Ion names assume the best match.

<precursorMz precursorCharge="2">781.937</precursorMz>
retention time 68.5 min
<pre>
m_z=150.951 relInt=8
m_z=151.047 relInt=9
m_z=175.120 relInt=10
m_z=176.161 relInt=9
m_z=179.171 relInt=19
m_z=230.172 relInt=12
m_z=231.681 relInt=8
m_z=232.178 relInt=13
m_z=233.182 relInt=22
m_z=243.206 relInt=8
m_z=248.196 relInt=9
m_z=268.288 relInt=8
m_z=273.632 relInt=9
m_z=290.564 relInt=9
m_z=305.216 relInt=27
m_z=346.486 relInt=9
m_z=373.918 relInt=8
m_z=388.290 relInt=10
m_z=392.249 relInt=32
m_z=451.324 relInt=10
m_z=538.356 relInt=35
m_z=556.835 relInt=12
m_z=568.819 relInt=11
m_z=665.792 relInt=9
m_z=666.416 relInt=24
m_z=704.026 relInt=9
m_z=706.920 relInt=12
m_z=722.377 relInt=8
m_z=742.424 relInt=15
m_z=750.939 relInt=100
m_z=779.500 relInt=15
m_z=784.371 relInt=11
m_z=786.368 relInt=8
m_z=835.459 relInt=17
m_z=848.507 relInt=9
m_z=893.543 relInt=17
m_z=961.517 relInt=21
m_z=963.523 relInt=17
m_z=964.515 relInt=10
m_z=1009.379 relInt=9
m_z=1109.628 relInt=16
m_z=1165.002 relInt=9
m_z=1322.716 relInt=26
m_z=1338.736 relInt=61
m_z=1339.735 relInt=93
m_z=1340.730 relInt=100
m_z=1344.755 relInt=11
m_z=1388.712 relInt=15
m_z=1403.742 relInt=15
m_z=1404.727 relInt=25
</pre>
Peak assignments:
* 451.324 = y1
* 538.356 = y2
* 666.416 = y3
* 779.500 = y4
* 893.543 = y5
* 392.249 = b1
* 784.371 = b4
* 961.517 = b6-CH4SO
* 305.216 = cleaved tag
Top hit: [+304.2071]-SMM[+15.9949]NLQSK[+304.2071] [low, 45%] / [+304.2071]-SM[+15.9949]MNLQSK[+304.2071] [low, 40%]
Too few site-determining ions to place the modification firmly.
Source protein: DNA topoisomerase 1 (Top1, Q04750)
Location: 645-652
Precursor neutral mass: 1561.859 Da

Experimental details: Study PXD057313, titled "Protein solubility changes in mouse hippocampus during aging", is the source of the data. Sample origin: Mus musculus. The sample: run type: fraction series; material: hippocampus; fraction: 10. enzyme=trypsin. Fragmentation: HCD; instrument: Orbitrap Exploris 480.